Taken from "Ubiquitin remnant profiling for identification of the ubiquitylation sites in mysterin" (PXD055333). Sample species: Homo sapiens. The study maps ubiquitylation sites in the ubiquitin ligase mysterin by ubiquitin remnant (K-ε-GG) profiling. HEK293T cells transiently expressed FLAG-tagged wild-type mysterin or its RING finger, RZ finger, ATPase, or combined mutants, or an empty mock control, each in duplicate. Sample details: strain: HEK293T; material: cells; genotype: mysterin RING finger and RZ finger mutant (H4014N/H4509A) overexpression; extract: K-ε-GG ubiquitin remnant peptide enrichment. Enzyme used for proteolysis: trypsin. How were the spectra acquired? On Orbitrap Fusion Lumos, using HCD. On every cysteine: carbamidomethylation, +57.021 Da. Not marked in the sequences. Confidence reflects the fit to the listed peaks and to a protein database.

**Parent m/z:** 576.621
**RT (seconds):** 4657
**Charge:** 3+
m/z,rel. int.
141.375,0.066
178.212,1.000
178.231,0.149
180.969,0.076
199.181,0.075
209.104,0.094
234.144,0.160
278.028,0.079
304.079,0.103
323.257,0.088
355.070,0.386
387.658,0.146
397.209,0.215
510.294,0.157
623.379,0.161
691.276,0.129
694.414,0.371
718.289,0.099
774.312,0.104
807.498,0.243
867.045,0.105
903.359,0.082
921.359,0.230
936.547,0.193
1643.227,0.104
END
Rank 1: AHM[Oxidation]GMFTELAILYSK
Certainty: 0.55
Runners-up: AHMGM[Oxidation]FTELAILYSK 0.45
Positional isomers that this scan does not fully resolve.
Measured neutral mass: 1726.841 Da
Assigned peaks under the best match: 209.10 (b2) | 234.14 (y2) | 387.66 (b7-18(2+)) | 397.21 (y3) | 510.29 (y4) | 623.38 (y5) | 691.28 (b6) | 694.41 (y6) | 774.31 (b7-18) | 807.50 (y7) | 903.36 (b8-18) | 921.36 (b8) | 936.55 (y8)